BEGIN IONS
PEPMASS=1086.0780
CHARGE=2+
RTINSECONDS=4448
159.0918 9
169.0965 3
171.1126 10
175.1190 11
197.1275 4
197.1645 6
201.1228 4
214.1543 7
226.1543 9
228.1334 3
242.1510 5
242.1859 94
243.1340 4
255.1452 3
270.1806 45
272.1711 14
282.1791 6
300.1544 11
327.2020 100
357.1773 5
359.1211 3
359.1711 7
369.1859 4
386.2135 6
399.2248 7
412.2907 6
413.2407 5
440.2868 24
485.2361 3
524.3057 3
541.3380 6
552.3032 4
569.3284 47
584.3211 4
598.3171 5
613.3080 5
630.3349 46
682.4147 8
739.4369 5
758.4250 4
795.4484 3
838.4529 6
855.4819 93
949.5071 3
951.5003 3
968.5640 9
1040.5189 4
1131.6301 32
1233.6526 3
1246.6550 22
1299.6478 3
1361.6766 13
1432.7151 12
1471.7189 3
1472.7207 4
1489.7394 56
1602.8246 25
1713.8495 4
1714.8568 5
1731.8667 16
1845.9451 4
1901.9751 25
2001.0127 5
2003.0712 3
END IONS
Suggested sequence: [Carbamidomethyl]-IVGLEIGADDYIPKPFNPR (90%)
PTMs: carbamidomethylation on the N-terminus | Formula: C100H155N25O29 | Monoisotopic mass: 2170.1423 Da | Mass error: -0.4 ppm | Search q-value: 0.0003 | From protein: DNA-binding dual transcriptional regulator OmpR (ompR, P0AA18) | Protein positions: 92-110 | Observed mass: 2170.141 Da | Order taken from the database: P15-F16
Fragment annotation: 327.2020 (b3) | 242.1859 (a2) | 855.4819 (y7) | 1489.7394 (y13) | 569.3284 (b5) | 630.3349 (y5) | 270.1806 (b2) | 1131.6301 (y9) | 1602.8246 (y14) | 1901.9751 (y17) | 440.2868 (b4) | 1246.6550 (y10) | 1731.8667 (y15) | 272.1711 (y2) | 1361.6766 (y11) | 1432.7151 (y12) | 175.1190 (y1) | 300.1544 (int GLE) | 171.1126 (b1) | 226.1543 (int PK) | 968.5640 (y8) | 682.4147 (b6) | 359.1711 (int PFN) | 399.2248 (int VGLE) | 838.4529 (y7-NH3) | 412.2907 (a4) | 386.2135 (y3) | 242.1510 (int IGA) | 739.4369 (b7) | 1714.8568 (y15-H2O 13C) | 413.2407 (int GLEI) | 613.3080 (y5-NH3) | 357.1773 (int IGAD) | 1713.8495 (y15-H2O) | 243.1340 (int LE) | 369.1859 (y3-NH3) | 1040.5189 (b10) | 758.4250 (y6) | 1472.7207 (y13-NH3) | 584.3211 (int PKPFN) | 255.1452 (y2-NH3) | 359.1211 (int GADD) | 1471.7189 (y13-H2O)

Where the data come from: The material is from Escherichia coli. The proteins had been digested by trypsin. Measured on Q Exactive (HCD).